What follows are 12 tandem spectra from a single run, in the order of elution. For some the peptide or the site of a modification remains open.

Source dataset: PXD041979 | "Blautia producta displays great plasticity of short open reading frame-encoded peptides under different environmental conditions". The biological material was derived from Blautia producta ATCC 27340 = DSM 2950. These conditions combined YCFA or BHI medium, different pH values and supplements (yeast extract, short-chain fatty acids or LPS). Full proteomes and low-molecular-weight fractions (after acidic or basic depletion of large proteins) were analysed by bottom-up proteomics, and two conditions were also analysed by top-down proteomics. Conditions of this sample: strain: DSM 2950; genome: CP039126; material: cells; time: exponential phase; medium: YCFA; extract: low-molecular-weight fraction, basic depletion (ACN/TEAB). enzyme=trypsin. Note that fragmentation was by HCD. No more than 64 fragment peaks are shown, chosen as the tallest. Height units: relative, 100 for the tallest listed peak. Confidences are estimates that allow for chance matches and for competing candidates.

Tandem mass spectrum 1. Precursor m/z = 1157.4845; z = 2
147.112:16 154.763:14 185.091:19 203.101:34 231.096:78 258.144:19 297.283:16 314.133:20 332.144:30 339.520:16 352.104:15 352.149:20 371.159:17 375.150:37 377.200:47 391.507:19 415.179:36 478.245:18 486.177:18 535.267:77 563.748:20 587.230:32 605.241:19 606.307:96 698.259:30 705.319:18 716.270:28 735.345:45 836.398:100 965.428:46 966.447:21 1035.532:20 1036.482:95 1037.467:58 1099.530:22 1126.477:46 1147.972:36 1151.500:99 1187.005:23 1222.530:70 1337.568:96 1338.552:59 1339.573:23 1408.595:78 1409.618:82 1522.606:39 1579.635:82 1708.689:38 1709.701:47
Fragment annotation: 147.112 (y1) | 203.101 (a2) | 231.096 (b2) | 258.144 (y2-H2O) | 314.133 (b3-H2O) | 332.144 (b3) | 375.150 (internal TTGD) | 377.200 (y3) | 415.179 (b4-H2O) | 478.245 (y4) | 535.267 (y5) | 587.230 (b6-H2O) | 605.241 (b6) | 606.307 (y6) | 716.270 (b7-H2O) | 735.345 (y7) | 836.398 (y8) | 965.428 (y9) | 1036.482 (y10) | 1147.972 (prec-H2O++) | 1151.500 (y11) | 1222.530 (y12) | 1337.568 (y13) | 1408.595 (y14) | 1579.635 (y16) | 1708.689 (y17) | 1709.701 (y17 isotope)
Proposed sequence: TETTGDEGNADADAETEAGTTEK selected as M+1 (confidence 99%)
Modified residues: none
Molecular formula: C89H141N25O47
Calculated mass: 2311.9412 Da
Source protein: ABC transporter substrate-binding protein (GXM18_06760, A0ABX6J598)
Species: Blautia producta
Residues whose order the peaks leave open: T1-E2, T4-D6, G8-N9, T21-E22

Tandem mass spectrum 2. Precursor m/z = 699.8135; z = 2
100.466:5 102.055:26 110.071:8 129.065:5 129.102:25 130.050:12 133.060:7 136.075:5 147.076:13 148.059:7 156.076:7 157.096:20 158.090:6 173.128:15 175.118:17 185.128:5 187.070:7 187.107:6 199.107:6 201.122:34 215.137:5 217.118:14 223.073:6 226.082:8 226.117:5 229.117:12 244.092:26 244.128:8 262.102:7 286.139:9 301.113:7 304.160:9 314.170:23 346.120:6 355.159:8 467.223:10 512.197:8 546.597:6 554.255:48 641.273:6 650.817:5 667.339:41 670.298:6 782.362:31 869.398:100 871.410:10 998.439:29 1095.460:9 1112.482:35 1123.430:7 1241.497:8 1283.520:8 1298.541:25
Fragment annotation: 102.055 (immonium E) | 129.102 (a2) | 136.075 (immonium Y) | 157.096 (b2) | 158.090 (y1-NH3) | 173.128 (internal IS-CO) | 175.118 (y1) | 187.070 (internal GE) | 201.122 (internal IS) | 226.082 (internal EN-H2O) | 229.117 (internal DI) | 244.092 (internal EN) | 286.139 (b3) | 301.113 (internal GEN) | 304.160 (y2) | 467.223 (y3) | 512.197 (b5-NH3) | 554.255 (y4) | 667.339 (y5) | 782.362 (y6) | 869.398 (y7) | 998.439 (y8) | 1095.460 (y9-NH3) | 1112.482 (y9) | 1298.541 (y11)
Proposed sequence: VGENESDISYER selected as M+1 (confidence 99%)
Modified residues: none
Molecular formula: C57H88N16O25
Calculated mass: 1396.6107 Da
Source protein: Bifunctional protein FolD (folD, A0ABX6J2A6)
Species: Blautia producta
Residues whose order the peaks leave open: none

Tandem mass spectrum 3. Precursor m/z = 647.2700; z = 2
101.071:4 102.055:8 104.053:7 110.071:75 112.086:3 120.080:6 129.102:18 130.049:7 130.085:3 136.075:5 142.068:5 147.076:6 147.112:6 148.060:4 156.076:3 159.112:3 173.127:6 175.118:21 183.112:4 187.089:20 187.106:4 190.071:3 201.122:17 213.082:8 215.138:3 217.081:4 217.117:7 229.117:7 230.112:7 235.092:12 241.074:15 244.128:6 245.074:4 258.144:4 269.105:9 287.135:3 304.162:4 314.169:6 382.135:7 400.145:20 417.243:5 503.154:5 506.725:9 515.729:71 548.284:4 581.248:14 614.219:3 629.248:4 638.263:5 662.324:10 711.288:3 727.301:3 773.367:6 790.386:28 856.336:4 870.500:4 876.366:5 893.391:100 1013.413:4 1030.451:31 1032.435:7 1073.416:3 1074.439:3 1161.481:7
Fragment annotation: 101.071 (immonium Q) | 102.055 (immonium E) | 104.053 (immonium M) | 110.071 (immonium H) | 112.086 (immonium R-NH3) | 175.118 (y1) | 213.082 (internal HC-CO) | 235.092 (a2) | 241.074 (internal HC) | 245.074 (b2-H2O) | 269.105 (internal MH) | 287.135 (y2-NH3) | 304.162 (y2) | 382.135 (b3-H2O) | 400.145 (b3) | 417.243 (y3) | 503.154 (b4) | 506.725 (y8-H2O++) | 515.729 (y8++) | 548.284 (y4) | 581.248 (y9++) | 662.324 (y5) | 790.386 (y6) | 876.366 (y7-NH3) | 893.391 (y7) | 1030.451 (y8) | 1161.481 (y9)
Proposed sequence: MMHCQNMLER selected as M+1 (confidence 90%)
Source protein: Dihydropteroate synthase (GXM18_01145, A0ABX6J5X4)
Species: Blautia producta

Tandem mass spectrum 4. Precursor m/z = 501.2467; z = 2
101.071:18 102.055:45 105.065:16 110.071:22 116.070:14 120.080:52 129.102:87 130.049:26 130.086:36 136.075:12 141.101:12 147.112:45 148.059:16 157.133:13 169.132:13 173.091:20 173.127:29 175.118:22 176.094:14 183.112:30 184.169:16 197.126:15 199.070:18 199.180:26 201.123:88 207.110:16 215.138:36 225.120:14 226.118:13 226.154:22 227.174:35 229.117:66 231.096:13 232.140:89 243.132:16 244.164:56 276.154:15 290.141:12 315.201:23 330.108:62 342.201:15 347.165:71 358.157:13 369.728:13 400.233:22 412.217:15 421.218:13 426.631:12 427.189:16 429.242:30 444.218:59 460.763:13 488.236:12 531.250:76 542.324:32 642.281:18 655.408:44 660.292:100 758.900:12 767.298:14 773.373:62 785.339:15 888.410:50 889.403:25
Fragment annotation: 102.055 (immonium E) | 175.118 (y1) | 201.123 (a2) | 229.117 (b2) | 232.140 (y2) | 342.201 (b3) | 347.165 (y3) | 358.157 (internal DIE) | 427.189 (y4-NH3) | 444.218 (y4) | 531.250 (y5) | 642.281 (y6-H2O) | 660.292 (y6) | 773.373 (y7)
Proposed sequence: LDIESPN(+0.98)GR (confidence 98%)
Modified residues: deamidation on N7
Molecular formula: C41H68N12O17
Calculated mass: 1000.4825 Da
Source protein: Phosphate propanoyltransferase (GXM18_13190, A0ABX6JC79)
Species: Blautia producta
Residues whose order the peaks leave open: L1-D2

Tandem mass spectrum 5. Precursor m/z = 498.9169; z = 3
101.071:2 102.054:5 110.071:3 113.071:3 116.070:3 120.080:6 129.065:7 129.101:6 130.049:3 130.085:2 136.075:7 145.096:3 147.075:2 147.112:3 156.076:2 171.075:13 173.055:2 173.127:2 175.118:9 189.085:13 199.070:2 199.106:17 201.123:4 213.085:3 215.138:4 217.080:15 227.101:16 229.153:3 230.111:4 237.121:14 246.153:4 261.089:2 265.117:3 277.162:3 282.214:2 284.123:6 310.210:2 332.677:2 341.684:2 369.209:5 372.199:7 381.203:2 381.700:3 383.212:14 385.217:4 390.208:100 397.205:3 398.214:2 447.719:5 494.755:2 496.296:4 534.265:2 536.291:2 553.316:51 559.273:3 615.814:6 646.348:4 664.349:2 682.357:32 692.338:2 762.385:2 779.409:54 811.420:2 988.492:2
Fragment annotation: 102.054 (immonium E) | 136.075 (immonium Y) | 175.118 (y1) | 237.121 (a2) | 265.117 (b2) | 385.217 (y3-H2O) | 494.755 (y8++) | 559.273 (y9++) | 615.814 (y10++) | 646.348 (y5) | 988.492 (y8)
Proposed sequence: TYIEN(+0.98)NIDKIDR (confidence 30%); else TYIENN(+0.98)IDKIDR (confidence 25%)

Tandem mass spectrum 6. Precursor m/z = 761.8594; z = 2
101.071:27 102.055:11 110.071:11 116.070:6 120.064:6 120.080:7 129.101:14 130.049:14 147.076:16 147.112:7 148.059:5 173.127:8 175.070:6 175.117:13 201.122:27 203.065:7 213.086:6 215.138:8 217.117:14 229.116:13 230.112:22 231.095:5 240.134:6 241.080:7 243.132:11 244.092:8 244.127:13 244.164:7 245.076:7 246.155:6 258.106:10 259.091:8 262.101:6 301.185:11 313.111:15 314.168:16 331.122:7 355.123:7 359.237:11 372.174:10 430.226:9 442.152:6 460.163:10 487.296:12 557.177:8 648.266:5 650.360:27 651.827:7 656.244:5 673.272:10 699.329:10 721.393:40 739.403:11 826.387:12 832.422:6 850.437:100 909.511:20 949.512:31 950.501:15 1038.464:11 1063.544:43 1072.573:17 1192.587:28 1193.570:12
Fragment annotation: 101.071 (immonium Q) | 102.055 (immonium E) | 175.070 (a2) | 175.117 (y1) | 201.122 (internal VE-CO) | 203.065 (b2) | 229.116 (internal VE) | 230.112 (internal QE-CO) | 244.092 (internal EN) | 246.155 (y2) | 258.106 (internal QE) | 313.111 (b3-H2O) | 331.122 (b3) | 359.237 (y3) | 442.152 (b4-H2O) | 460.163 (b4) | 487.296 (y4) | 557.177 (b5-NH3) | 650.360 (y5) | 651.827 (y11-H2O++) | 656.244 (b6-NH3) | 673.272 (b6) | 721.393 (y6) | 832.422 (y7-H2O) | 850.437 (y7) | 949.512 (y8) | 1063.544 (y9) | 1192.587 (y10)
Proposed sequence: DSQENVEAYQLAR (confidence 99%)
Modified residues: none
Molecular formula: C63H99N19O25
Calculated mass: 1521.7059 Da
Source protein: ABC transporter permease (GXM18_24930, A0ABX6JI24)
Species: Blautia producta
Residues whose order the peaks leave open: D1-S2

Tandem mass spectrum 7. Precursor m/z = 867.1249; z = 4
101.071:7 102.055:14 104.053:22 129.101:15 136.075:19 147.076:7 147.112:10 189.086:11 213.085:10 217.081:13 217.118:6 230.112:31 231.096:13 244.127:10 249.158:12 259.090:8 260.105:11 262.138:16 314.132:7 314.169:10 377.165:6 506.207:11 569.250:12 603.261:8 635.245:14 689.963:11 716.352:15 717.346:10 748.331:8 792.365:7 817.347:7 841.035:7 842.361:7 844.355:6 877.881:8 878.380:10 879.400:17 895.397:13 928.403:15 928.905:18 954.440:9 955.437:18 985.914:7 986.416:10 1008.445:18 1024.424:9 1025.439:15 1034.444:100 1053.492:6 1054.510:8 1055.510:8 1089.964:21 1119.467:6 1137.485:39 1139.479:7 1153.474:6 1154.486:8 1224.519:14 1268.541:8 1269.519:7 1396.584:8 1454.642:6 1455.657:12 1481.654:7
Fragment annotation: 101.071 (immonium Q) | 102.055 (immonium E) | 104.053 (immonium M) | 129.101 (y1-H2O) | 136.075 (immonium Y) | 147.112 (y1) | 189.086 (y3++) | 213.085 (internal PD) | 217.081 (b2) | 231.096 (internal EE-CO) | 244.127 (y2-H2O) | 259.090 (internal EE) | 260.105 (internal MQ) | 262.138 (y2) | 314.132 (internal PDT) | 377.165 (y3) | 506.207 (y4) | 569.250 (b9++) | 603.261 (b5) | 635.245 (y5) | 689.963 (y18+++) | 748.331 (y6) | 842.361 (y14++) | 877.881 (y15++) | 878.380 (y7-NH3) | 879.400 (b7) | 895.397 (y7) | 928.403 (y16++) | 928.905 (y16++ isotope) | 985.914 (y17++) | 986.416 (y17++ isotope) | 1008.445 (b8) | 1025.439 (y18-H2O++) | 1034.444 (y18++) | 1089.964 (y19-NH3++) | 1119.467 (b9-H2O) | 1137.485 (b9) | 1153.474 (y9) | 1154.486 (y9 isotope) | 1224.519 (y10) | 1268.541 (b10) | 1396.584 (b11) | 1481.654 (y12)
Proposed sequence: SEEKELYEEMQPDTASDEKAEEFLEEDDK selected as M+2 (confidence 99%)
Modified residues: none
Molecular formula: C145H219N33O63S
Calculated mass: 3462.4668 Da
Source protein: Protein GrpE (grpE, A0ABX6JFP7)
Species: Blautia producta
Residues whose order the peaks leave open: S1-E2, E3-E5, L6-Y7, S16-D17, E18-K19

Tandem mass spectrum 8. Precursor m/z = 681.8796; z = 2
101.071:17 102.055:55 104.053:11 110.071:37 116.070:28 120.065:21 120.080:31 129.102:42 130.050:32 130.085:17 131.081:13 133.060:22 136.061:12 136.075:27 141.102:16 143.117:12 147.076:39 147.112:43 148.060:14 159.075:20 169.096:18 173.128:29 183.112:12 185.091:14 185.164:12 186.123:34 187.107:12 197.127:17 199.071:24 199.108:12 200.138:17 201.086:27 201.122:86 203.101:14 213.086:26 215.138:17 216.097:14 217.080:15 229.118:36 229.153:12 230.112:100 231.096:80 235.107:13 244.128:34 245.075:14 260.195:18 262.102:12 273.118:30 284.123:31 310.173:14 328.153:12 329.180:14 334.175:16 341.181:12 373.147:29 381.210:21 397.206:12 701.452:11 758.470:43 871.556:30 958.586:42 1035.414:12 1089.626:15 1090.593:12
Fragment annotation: 104.053 (immonium M) | 129.102 (y1-H2O) | 130.085 (y1-NH3) | 131.081 (a2) | 147.112 (y1) | 159.075 (b2) | 260.195 (y2) | 273.118 (b3) | 701.452 (y6) | 758.470 (y7) | 871.556 (y8) | 958.586 (y9) | 1089.626 (y10)
Proposed sequence: SANMSLGINTLLK selected as M+1 (confidence 99%)
Modified residues: none
Molecular formula: C58H104N16O19S
Calculated mass: 1360.7384 Da
Source protein: 4-hydroxy-tetrahydrodipicolinate reductase (dapB, A0ABX6J7I7)
Species: Blautia producta
Residues whose order the peaks leave open: S1-A2, I8-L11

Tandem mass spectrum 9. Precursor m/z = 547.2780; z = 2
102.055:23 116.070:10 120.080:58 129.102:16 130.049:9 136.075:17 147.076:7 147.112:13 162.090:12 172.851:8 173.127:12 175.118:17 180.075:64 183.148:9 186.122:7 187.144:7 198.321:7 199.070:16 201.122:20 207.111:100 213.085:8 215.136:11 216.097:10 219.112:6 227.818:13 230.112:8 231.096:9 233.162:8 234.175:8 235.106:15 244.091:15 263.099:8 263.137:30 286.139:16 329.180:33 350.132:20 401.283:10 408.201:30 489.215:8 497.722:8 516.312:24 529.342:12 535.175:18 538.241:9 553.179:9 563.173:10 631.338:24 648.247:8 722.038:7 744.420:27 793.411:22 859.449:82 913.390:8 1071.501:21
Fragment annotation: 120.080 (immonium F) | 175.118 (y1) | 207.111 (a2) | 235.106 (b2) | 350.132 (b3) | 401.283 (y3) | 516.312 (y4) | 631.338 (y5) | 744.420 (y6) | 859.449 (y7)
Proposed sequence: SFDIDDIIR (confidence 99%)
Modified residues: none
Molecular formula: C48H76N12O17
Calculated mass: 1092.5451 Da
Source protein: Nucleotide pyrophosphohydrolase (GXM18_11305, A0ABX6JBG4)
Species: Blautia producta
Residues whose order the peaks leave open: S1-F2

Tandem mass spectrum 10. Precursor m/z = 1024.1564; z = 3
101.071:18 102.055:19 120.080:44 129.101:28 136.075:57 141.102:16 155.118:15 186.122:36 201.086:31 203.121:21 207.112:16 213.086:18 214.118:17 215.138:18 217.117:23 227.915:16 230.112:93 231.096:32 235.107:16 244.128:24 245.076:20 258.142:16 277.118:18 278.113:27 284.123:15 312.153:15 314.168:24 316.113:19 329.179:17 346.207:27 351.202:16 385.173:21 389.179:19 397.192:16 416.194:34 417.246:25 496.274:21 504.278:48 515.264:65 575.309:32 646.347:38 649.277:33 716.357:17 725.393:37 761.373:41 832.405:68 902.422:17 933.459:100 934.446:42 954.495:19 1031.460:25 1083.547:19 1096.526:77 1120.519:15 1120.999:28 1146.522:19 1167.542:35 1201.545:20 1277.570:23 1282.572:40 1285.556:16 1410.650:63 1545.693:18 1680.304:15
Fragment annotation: 101.071 (immonium Q) | 102.055 (immonium E) | 120.080 (immonium F) | 129.101 (y1-H2O) | 136.075 (immonium Y) | 203.121 (a2) | 207.112 (internal AY-CO) | 214.118 (internal VGG) | 215.138 (internal IT) | 230.112 (internal TQ) | 235.107 (internal AY) | 244.128 (y5-NH3++) | 245.076 (internal DE) | 258.142 (y2-NH3) | 277.118 (internal EF) | 316.113 (internal ADE) | 329.179 (y3-NH3) | 346.207 (y3) | 417.246 (y4) | 504.278 (y5) | 515.264 (b6) | 575.309 (y6) | 646.347 (y7) | 716.357 (internal PITQEF) | 725.393 (b8) | 761.373 (y8) | 832.405 (y9) | 933.459 (y10) | 954.495 (b10) | 1083.547 (b11) | 1096.526 (y11) | 1167.542 (y12) | 1277.570 (y25++) | 1282.572 (y13) | 1410.650 (y15) | 1545.693 (b15)
Proposed sequence: VMVGGAPITQEFADEIGADAYTADAASAAQK selected as M+2 (confidence 99%)
Modified residues: none
Molecular formula: C132H206N34O48S
Calculated mass: 3067.4444 Da
Source protein: Cobalamin-binding protein (GXM18_15445, A0ABX6J9H0)
Species: Blautia producta
Residues whose order the peaks leave open: V1-A6, P7-I8, T9-Q10, F12-E15, G17-A18, A29-K31

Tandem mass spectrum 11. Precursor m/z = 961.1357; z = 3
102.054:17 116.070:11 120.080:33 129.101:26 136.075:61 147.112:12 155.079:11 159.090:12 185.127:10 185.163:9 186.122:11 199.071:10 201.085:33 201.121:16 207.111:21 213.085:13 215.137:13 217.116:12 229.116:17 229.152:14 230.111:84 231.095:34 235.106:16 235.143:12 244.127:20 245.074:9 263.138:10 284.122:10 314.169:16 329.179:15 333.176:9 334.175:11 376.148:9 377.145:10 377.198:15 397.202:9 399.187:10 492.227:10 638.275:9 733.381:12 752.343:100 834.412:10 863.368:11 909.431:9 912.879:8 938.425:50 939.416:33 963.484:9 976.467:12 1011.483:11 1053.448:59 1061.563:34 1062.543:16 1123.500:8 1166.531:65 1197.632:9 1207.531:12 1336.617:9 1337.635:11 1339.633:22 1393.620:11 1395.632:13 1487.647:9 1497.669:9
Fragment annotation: 102.054 (immonium E) | 120.080 (immonium F) | 129.101 (y1-H2O) | 136.075 (immonium Y) | 147.112 (y1) | 159.090 (immonium W) | 185.127 (internal LA) | 201.085 (internal AE) | 201.121 (internal ID-CO) | 213.085 (internal TE-H2O) | 229.116 (internal ID) | 230.111 (internal TQ) | 231.095 (internal TE) | 235.143 (internal VY-CO) | 263.138 (internal VY) | 314.169 (internal LAE) | 329.179 (internal TQV) | 376.148 (internal PYD) | 377.145 (internal DFGG) | 377.198 (y3) | 492.227 (y4) | 733.381 (b7) | 752.343 (y6) | 938.425 (y7) | 1053.448 (y8) | 1061.563 (b10) | 1166.531 (y9) | 1336.617 (y11) | 1339.633 (b12)
Proposed sequence: KLAEAGYTQVYDFGGIIDWPYDTEK selected as M+2 (confidence 90%)
Modified residues: none
Molecular formula: C134H191N29O42
Calculated mass: 2878.3701 Da
Source protein: Rhodanese-like domain-containing protein (GXM18_09720, A0ABX6JAD7)
Species: Blautia producta
Residues whose order the peaks leave open: K1-Y7, T8-V10, Y11-D12, F13-G14, G15-I16, P20-Y21, T23-E24

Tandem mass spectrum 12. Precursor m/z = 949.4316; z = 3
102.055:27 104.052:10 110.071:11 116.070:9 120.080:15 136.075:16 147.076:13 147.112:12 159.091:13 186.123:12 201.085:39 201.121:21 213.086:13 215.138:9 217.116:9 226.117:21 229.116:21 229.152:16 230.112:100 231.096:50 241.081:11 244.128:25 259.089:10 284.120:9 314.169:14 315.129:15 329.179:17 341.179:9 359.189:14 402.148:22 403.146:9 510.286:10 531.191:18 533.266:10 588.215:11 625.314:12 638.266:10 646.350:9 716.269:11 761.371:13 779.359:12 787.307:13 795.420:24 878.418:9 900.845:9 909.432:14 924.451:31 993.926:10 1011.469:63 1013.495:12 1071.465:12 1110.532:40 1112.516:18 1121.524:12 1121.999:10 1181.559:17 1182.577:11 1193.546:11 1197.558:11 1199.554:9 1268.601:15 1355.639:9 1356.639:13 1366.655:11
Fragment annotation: 102.055 (immonium E) | 104.052 (immonium M) | 136.075 (immonium Y) | 147.112 (y1) | 159.091 (immonium W) | 201.085 (b2) | 229.152 (y2-NH3) | 359.189 (internal LSAS) | 510.286 (y4) | 625.314 (y5) | 795.420 (y7) | 924.451 (y8) | 1110.532 (y9) | 1197.558 (y10) | 1268.601 (y11) | 1355.639 (y12) | 1356.639 (y12 isotope)
Proposed sequence: AEEDMLTDPQMNLSASWEGLDYTVK selected as M+3 (confidence 80%); else AEEDMLTDPQMN(+0.98)LSASWEGLDYTVK selected as M+2 (confidence 5%)
Source protein: MBL fold metallo-hydrolase (GXM18_06385, A0ABX6J4W5)
Species: Blautia producta